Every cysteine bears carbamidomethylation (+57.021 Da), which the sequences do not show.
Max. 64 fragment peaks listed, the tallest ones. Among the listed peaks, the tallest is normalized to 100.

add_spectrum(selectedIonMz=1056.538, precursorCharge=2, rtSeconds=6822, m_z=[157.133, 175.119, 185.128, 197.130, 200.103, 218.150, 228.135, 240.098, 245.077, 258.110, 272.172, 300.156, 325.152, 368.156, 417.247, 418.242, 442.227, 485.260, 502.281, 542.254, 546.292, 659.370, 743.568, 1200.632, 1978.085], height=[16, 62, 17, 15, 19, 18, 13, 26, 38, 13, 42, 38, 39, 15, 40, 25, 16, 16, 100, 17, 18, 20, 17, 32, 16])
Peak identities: 218.150: y2, 417.247: y4, 546.292: y5, 659.370: y6, 1200.632: y12, 185.128: b2, 300.156: b3, 157.133: a2
Rank 1: ALDEQGQAVEAQAAALEAQAK
Assignment confidence: 0.90
Also possible: none found
Modifications: none | Molecular formula: C88H146N26O34 | Calculated mass: 2111.0495 Da | Intensity explained: 29% | Backbone bonds with an ion: 7 of 20 | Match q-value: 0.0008 | Taxon: Chlamydomonas reinhardtii | Precursor neutral mass: 2111.061 Da | Order taken from the database: A1-L2, E4-V9, E10-A15, A18-Q19, A20-K21

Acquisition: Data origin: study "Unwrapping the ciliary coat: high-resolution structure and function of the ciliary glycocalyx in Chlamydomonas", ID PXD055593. This sample is of Chlamydomonas reinhardtii origin. Recorded for this sample: strain: M32; genotype: wild type; material: isolated cilia. Proteolysis: trypsin. Setup: Q Exactive HF, HCD.